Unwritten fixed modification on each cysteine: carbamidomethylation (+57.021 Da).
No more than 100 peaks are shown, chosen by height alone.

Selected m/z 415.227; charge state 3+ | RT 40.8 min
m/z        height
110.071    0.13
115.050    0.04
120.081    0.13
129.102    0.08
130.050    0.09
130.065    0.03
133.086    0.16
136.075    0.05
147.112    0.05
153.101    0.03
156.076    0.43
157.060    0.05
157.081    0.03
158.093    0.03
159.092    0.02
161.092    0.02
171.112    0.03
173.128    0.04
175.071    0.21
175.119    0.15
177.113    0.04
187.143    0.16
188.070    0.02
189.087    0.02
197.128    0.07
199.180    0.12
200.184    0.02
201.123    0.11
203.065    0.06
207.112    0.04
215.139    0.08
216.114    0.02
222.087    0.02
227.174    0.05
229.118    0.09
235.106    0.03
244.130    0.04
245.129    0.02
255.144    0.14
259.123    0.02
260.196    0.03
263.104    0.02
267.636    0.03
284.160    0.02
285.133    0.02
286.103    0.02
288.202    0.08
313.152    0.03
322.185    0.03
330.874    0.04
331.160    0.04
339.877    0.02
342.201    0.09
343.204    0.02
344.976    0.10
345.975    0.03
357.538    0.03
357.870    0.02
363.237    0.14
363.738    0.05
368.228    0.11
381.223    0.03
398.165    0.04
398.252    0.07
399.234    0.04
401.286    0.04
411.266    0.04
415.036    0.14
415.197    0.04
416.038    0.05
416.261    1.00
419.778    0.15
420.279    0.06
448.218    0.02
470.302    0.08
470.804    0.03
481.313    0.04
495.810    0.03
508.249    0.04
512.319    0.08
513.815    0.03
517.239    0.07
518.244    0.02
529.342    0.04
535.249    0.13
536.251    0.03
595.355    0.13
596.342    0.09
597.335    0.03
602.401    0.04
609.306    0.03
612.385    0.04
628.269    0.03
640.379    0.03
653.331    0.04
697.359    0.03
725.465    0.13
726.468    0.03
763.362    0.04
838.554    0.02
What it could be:
1. KDFGSIDILVH (99%)
Mods: none
Molecular formula: C57H90N14O17
Theoretical neutral mass: 1242.6608 Da
Share of listed intensity explained: 23%
Cleavages seen: 8 of 10
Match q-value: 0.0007
Measured neutral mass: 1242.659 Da
Cleavage: one end was not made by the enzyme
Order not fixed by the main ion series: K1-D2, F3-G4
Fragment annotation: 110.071 is imm(H); 120.081 is imm(F); 156.076 is y1; 157.081 is y1 13C; 244.130 is b2; 255.144 is y2; 259.123 is b5-H2O++; 342.201 is IDI internal; 343.204 is IDI internal 13C; 368.228 is y3; 448.218 is b4; 481.313 is y4; 517.239 is b5-H2O; 518.244 is b5-H2O 13C; 535.249 is b5; 536.251 is b5 13C; 596.342 is y5; 763.362 is b7

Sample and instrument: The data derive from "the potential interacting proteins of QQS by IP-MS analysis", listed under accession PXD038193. The material is from Arabidopsis thaliana. The sample: material: anthers; time: flower stage 12-15; genotype: QQS overexpression (35S:QQS-Flag); extract: anti-FLAG immunoprecipitation. The proteins underwent trypsin digestion. Instrument: LTQ, HCD.